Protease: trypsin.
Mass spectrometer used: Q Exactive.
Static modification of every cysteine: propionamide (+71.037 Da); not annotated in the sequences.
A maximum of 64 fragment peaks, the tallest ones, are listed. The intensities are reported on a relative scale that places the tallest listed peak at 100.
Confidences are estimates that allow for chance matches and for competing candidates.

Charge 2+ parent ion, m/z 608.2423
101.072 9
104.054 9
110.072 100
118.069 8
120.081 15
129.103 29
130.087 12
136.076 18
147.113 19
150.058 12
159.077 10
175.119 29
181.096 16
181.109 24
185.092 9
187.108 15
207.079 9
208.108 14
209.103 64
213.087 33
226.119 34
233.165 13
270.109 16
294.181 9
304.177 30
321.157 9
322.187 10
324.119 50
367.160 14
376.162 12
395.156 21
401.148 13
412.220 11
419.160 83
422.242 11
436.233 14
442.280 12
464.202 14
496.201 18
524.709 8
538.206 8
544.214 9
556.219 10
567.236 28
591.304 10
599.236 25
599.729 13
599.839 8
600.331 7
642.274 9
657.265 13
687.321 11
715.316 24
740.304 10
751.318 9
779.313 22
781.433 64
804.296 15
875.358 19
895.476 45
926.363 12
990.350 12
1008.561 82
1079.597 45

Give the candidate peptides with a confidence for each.
1. QPDAM[+15.9949]THPDGM [99%]

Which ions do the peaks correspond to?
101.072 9 a1
104.054 9 imm. M
110.072 100 imm. H
118.069 8 unknown
120.081 15 unknown
129.103 29 unknown
130.087 12 unknown
136.076 18 unknown
147.113 19 unknown
150.058 12 y1
159.077 10 unknown
175.119 29 unknown
181.096 16 unknown
181.109 24 unknown
185.092 9 unknown
187.108 15 unknown
207.079 9 y2
208.108 14 b2-H2O
209.103 64 unknown
213.087 33 unknown
226.119 34 b2
233.165 13 unknown
270.109 16 int PDG
294.181 9 unknown
304.177 30 unknown
321.157 9 unknown
322.187 10 unknown
324.119 50 b3-NH3
367.160 14 unknown
376.162 12 unknown
395.156 21 b4-NH3
401.148 13 y4-H2O
412.220 11 unknown
419.160 83 y4
422.242 11 unknown
436.233 14 unknown
442.280 12 unknown
464.202 14 unknown
496.201 18 b9-H2O^2
524.709 8 b10-H2O^2
538.206 8 y5-H2O
544.214 9 y10^2
556.219 10 y5
567.236 28 unknown
591.304 10 unknown
599.236 25 parent-H2O^2
599.729 13 parent-NH3^2
599.839 8 unknown
600.331 7 unknown
642.274 9 unknown
657.265 13 y6
687.321 11 unknown
715.316 24 unknown
740.304 10 y7-CH4SO
751.318 9 unknown
779.313 22 b7-H2O
781.433 64 unknown
804.296 15 y7
875.358 19 unknown
895.476 45 unknown
926.363 12 y9-CH4SO
990.350 12 unknown
1008.561 82 unknown
1079.597 45 unknown

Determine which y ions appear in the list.
y1, y2, y4, y5, y6, y7 and y10.

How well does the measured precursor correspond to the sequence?
The mass error is +0.4 ppm, as the calculated m/z is 608.2421.

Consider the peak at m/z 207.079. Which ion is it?
The signal at m/z 207.079 is annotated y2: the last 2 residues (GM), charge 1+.